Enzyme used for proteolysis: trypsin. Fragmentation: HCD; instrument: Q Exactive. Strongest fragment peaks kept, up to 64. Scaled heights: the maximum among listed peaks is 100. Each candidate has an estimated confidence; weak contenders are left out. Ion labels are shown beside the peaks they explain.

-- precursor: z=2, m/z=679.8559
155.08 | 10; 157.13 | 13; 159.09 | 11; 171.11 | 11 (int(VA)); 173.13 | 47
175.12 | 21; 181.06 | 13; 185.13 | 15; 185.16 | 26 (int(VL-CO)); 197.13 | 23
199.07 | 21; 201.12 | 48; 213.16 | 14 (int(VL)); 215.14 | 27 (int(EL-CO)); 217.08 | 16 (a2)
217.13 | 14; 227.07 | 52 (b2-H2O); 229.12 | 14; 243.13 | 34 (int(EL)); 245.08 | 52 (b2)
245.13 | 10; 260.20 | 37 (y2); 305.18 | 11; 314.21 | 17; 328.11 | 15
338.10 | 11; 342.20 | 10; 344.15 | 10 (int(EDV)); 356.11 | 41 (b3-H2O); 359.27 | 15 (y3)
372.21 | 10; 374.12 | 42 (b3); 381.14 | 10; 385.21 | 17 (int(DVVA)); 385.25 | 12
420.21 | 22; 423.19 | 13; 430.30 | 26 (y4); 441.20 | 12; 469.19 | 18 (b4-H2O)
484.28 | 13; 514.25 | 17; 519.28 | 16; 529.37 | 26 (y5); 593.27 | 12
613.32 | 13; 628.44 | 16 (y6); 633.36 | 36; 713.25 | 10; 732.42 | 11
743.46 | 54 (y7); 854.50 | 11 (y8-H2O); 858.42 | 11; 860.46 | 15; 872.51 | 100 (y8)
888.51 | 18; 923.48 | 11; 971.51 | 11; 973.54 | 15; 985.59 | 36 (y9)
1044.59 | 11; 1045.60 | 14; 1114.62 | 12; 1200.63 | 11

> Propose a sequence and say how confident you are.
* EDELEDVVAVLK: confident, 99%

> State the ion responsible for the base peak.
That's y8 at m/z 872.51, in other words the last 8 residues (EDVVAVLK), charge 1+.